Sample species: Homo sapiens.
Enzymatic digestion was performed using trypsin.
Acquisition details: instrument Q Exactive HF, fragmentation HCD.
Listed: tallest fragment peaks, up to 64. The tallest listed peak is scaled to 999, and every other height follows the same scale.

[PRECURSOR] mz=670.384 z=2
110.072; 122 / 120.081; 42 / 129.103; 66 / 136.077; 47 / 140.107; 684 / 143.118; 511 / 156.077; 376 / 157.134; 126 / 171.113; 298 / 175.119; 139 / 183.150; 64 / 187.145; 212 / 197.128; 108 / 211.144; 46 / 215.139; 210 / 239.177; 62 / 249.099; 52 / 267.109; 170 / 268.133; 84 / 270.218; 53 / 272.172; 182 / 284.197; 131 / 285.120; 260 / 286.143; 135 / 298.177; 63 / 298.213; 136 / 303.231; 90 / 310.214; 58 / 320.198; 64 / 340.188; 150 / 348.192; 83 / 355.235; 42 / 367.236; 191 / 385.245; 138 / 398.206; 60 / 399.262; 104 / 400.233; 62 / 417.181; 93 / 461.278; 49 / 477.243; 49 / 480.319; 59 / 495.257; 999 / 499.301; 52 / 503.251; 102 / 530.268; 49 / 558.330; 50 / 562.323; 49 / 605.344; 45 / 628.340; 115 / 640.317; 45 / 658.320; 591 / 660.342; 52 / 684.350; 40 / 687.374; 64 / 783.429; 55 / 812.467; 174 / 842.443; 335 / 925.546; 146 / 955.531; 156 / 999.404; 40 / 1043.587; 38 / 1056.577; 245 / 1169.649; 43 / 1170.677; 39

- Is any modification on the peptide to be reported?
  Yes. Mods: propionylation on K6.

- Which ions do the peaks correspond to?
  * 156.077 = y1+
* 285.120 = y2+
* 398.206 = y3+
* 495.257 = y4+
* 658.320 = y5+
* 842.443 = y6+
* 955.531 = y7+
* 1056.577 = y8+
* 1169.649 = y9+
* 171.113 = b2+
* 284.197 = b3+
* 385.245 = b4+
* 267.109 = y2-H2O+
* 477.243 = y4-H2O+
* 640.317 = y5-H2O+
* 367.236 = b4-H2O+
* 480.319 = b5-H2O+
* 925.546 = b8-NH3+
* 143.118 = a2+
* 183.150 = internal-PI-CO
* 187.145 = internal-LT-CO
* 197.128 = internal-LT-H2O
* 211.144 = internal-PI
* 215.139 = internal-LT
* 270.218 = internal-LK[Propionyl]-CO
* 298.213 = internal-LK[Propionyl]
* 320.198 = internal-K[Propionyl]Y-CO
* 340.188 = internal-PIE
* 348.192 = internal-K[Propionyl]Y
* 399.262 = internal-TLK[Propionyl]
* 461.278 = internal-LK[Propionyl]Y
* 503.251 = internal-YPIE
* 558.330 = internal-LK[Propionyl]YP
* 562.323 = internal-TLK[Propionyl]Y
* 110.072 = imm. H
* 136.077 = imm. Y

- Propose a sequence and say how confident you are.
  GILTLK[Propionyl]YPIEH
Reliability: fairly high
Close rivals: -

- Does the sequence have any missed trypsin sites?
  No site was missed.